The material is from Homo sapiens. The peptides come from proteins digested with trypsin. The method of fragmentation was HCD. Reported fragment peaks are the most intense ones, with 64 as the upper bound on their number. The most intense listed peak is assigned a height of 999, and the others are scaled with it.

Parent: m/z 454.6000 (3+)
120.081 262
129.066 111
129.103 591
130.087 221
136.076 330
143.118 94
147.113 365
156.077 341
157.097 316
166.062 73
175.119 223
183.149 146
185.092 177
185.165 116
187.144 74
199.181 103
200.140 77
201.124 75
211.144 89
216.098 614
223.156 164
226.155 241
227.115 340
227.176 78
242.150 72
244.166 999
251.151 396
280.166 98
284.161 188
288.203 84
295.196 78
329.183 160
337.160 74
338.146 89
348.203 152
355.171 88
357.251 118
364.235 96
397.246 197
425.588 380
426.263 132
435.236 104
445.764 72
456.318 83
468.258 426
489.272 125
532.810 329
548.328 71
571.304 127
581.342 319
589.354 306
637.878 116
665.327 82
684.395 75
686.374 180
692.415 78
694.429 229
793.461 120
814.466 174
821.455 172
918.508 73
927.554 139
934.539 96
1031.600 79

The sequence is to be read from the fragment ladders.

The precursor is at m/z 454.6000, its charge is 3+, and its neutral mass is 1360.778 Da.

Start at 19.018 (water plus a proton) and follow the y series from the C-terminus:
y1 147.113: +128.095 = K
y2 244.166: +97.053 = P
y3 357.251: +113.085 = L/I
y4 456.318: +99.067 = V
y6 686.374: +230.056 = maybe D + D
y7 814.466: +128.092 = K
y8 927.554: +113.088 = L/I
The whole peptide (MH+) lies 434.23 above the last y ion, matching a gap, left open

b ions, from the N-terminus, starting at a proton (1.007):
b2 185.092: +184.085 = a gap, perhaps P + S
b4 435.236: +250.144 = a gap, perhaps H + L/I

What the steps support is {184.085}{250.144}LK{230.056}VLPK; they leave the rest open. I and L are not distinguished.

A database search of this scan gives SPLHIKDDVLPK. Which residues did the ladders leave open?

184.085 Da is SP, whose residues add up to 184.085.
250.144 Da is LH, whose residues add up to 250.143.
230.056 Da is DD, whose residues add up to 230.054.
The peptide's calculated mass is 1360.771 Da.

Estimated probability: 90%
Ion assignments: y1-H2O 129.103 | y1-NH3 130.087 | y1 147.113 | a2 157.097 | b2 185.092 | y2-H2O 226.155 | y2 244.166 | b3-H2O 280.166 | int(PLH) 348.203 | y3 357.251 | int(LHI) 364.235 | y11(3+) 425.588 | b4 435.236 | y4 456.318 | y9(2+) 532.810 | y10(2+) 589.354 | y11(2+) 637.878 | y6 686.374 | y7 814.466 | y8 927.554